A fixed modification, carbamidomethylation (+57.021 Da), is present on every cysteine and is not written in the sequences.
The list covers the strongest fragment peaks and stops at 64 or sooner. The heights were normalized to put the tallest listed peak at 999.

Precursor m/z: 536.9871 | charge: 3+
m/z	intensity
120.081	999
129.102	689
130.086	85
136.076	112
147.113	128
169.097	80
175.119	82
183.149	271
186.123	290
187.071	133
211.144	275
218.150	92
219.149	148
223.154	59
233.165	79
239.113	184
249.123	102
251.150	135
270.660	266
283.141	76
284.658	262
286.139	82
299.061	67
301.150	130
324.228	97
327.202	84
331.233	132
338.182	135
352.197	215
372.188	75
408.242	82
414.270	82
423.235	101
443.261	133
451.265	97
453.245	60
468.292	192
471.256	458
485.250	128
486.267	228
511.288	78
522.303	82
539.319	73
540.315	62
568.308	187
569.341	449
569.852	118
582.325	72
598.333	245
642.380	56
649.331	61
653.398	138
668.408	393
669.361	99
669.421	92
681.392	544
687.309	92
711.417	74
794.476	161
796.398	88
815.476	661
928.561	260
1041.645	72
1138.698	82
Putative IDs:
#1 GKDAVPLIFVTHLAK (99%)
PTMs: none
Theoretical neutral mass: 1607.9399 Da
Share of listed intensity explained: 79%
From protein: Homoserine dehydrogenase (Cthe_0290, A3DC50)
Residues: 386-400
Taxon: Acetivibrio thermocellus
Peak labels: 147.113 [y1], 218.150 [y2], 331.233 [y3], 468.292 [y4], 569.341 [y5], 668.408 [y6], 815.476 [y7], 408.242 [y7^2+], 928.561 [y8], 1041.645 [y9], 1138.698 [y10], 569.852 [y10^2+], 186.123 [b2], 301.150 [b3], 372.188 [b4], 471.256 [b5], 568.308 [b6], 284.658 [b6^2+], 681.392 [b7], 794.476 [b8], 129.102 [y1-H2O], 130.086 [y1-NH3], 451.265 [y4-NH3], 169.097 [b2-NH3], 283.141 [b3-H2O], 453.245 [b5-H2O], 443.261 [a5], 540.315 [a6], 653.398 [a7], 183.149 [PL-CO internal], 187.071 [DA internal], 211.144 [PL internal], 223.154 [HL-CO internal], 239.113 [TH internal], 251.150 [HL internal], 286.139 [DAV internal], 324.228 [PLI internal], 338.182 [VTH internal], 352.197 [THL internal], 423.235 [THLA internal], 485.250 [FVTH internal], 120.081 [immonium F]

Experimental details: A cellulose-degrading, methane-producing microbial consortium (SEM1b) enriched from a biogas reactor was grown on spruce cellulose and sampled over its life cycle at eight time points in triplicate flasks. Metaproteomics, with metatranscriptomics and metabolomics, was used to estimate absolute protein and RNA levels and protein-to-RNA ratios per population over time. Recorded for this sample: organism: SEM1b microbial consortium (Ruminiclostridium thermocellum, Coprothermobacter proteolyticus, Methanothermobacter thermautotrophicus and others); material: cells from culture; medium: spruce cellulose medium; time: 13 h. Digestion: trypsin. Setup: Q Exactive, HCD.